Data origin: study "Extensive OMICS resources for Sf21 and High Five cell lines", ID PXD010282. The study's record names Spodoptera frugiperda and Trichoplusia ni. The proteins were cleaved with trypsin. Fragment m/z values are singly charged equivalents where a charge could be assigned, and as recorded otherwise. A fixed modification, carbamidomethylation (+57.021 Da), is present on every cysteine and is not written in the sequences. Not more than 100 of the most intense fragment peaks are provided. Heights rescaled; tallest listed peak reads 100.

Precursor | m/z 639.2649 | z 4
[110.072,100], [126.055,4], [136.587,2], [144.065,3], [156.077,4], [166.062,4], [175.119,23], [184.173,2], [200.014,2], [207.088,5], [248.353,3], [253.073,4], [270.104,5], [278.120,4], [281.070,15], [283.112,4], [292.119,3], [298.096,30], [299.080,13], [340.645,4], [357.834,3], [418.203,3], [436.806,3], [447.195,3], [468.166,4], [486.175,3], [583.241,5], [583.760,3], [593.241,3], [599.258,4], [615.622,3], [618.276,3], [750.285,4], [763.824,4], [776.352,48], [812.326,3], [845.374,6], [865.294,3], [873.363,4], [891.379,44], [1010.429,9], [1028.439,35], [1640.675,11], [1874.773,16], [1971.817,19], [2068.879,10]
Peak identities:
  175.12 y1
  418.20 y3
  618.28 y5
  776.35 y7
  891.38 y8
  1028.44 y9
  447.20 y12+++
  1640.68 y15
  593.24 y16+++
  1874.77 y17
  1971.82 y18
  2068.88 y19
  599.26 y22++++
  298.10 b2
  486.18 b4
  292.12 b5++
  340.65 b6++
  873.36 y8-H2O
  1010.43 y9-H2O
  812.33 y15-NH3++
  468.17 b4-H2O
  283.11 b5-H2O++
  270.10 a2
  110.07 Imm-H
Peptide candidates:
* CHSTPPPHDADSSHHN[+0.9840]GTAEQDR (0.99)
Mass error: -0.7 ppm
Bond coverage: 14 of 22
Measured neutral mass: 2553.030 Da